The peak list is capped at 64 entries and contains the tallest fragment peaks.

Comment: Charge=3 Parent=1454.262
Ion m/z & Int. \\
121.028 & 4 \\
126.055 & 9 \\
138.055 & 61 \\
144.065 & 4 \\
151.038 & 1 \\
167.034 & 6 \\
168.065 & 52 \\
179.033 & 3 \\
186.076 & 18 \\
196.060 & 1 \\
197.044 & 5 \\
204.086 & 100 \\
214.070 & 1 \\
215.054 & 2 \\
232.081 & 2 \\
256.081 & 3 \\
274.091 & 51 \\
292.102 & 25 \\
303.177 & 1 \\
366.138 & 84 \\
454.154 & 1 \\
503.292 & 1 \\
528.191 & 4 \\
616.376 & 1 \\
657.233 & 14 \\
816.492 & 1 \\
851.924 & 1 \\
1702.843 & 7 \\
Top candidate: not identified
Neutral mass: 4359.764 Da

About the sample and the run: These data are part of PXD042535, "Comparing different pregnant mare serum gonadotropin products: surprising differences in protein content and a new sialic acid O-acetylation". This sample is of Equus caballus origin. The proteins had been digested by trypsin. The instrument in this experiment was Q Exactive.